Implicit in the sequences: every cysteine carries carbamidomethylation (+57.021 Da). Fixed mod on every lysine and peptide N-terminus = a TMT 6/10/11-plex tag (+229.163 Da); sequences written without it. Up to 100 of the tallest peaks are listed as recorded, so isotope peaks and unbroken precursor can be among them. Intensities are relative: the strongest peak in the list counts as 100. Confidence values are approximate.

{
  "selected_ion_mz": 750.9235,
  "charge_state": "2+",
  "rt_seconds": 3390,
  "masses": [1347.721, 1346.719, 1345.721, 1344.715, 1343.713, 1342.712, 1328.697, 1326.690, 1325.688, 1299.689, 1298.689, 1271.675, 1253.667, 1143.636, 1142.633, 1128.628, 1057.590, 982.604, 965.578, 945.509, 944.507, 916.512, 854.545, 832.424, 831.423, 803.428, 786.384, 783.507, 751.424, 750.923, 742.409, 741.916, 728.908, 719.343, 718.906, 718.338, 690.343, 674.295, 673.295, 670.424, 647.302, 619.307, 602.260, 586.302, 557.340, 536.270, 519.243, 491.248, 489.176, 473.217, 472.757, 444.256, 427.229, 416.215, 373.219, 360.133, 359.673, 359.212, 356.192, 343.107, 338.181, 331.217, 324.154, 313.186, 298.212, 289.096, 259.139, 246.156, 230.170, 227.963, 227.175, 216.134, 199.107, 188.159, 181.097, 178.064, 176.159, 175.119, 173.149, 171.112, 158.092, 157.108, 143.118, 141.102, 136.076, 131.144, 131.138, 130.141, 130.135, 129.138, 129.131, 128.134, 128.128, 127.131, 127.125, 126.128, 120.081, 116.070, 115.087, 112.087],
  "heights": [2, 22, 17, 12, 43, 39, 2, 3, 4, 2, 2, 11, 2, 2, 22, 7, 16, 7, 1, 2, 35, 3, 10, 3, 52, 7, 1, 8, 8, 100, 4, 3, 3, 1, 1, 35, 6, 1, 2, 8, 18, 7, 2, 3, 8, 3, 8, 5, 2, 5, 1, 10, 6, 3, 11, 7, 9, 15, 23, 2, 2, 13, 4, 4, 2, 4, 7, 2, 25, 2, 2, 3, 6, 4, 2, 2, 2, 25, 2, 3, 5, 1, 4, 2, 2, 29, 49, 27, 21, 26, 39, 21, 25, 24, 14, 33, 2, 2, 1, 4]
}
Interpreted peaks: 175.12 y1 +R; 373.22 y3 +PT; 444.26 y4 +A; 557.34 y5 +L; 670.42 y6 +I; 783.51 y7 +L; 854.55 y8 +A; 982.60 y9 +Q; 1142.63 y10 +C; 359.21 b1 +E; 519.24 b2 +C; 647.30 b3 +Q; 718.34 b4 +A; 831.42 b5 +L; 944.51 b6 +I; 1057.59 b7 +L; 1128.63 b8 +A; 157.11 y1-H2O; 158.09 y1-NH3; 259.14 y2-NH3; 356.19 y3-NH3; 427.23 y4-NH3; 965.58 y9-NH3; 331.22 a1; 491.25 a2; 619.31 a3; 690.34 a4; 803.43 a5; 916.51 a6; 741.92 precursor-H2O^2; 742.41 precursor-NH3^2; 750.92 precursor^2; 171.11 internal PT-CO; 181.10 internal PT-H2O; 199.11 internal PT; 227.18 internal LI; 289.10 internal CQ; 298.21 internal ALI; 313.19 internal QAL; 360.13 internal CQA; 473.22 internal CQAL; 112.09 imm R-NH3; 230.17 whole tag; 126.13 reporter; 127.13 reporter; 127.13 reporter; 128.13 reporter; 128.13 reporter; 129.13 reporter; 129.14 reporter; 130.14 reporter; 130.14 reporter; 131.14 reporter; 131.14 reporter; 719.34 b4 M+1; 751.42 precursor^2 M+1; 832.42 b5 M+1; 945.51 b6 M+1; 1143.64 y10 M+1
Possible identities:
- ECQALILAPTR (99%)
Elemental formula: C62[13C]4H114N17[15N]O19S | Monoisotopic mass: 1499.8333 Da | Backbone bonds with an ion: 9 of 10 | Observed mass: 1499.832 Da | Residues the ladder does not order: P9-T10

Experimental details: organism=Drosophila melanogaster. Recorded for this sample: material: embryos; time: 18-24 h after egg laying; extract: anti-HA immunoprecipitation; mixed conditions: BRWD3-HA IP and Oregon-R control IP, 3 replicates each. The sample was digested using trypsin. Spectra from Orbitrap Fusion, fragmentation method HCD.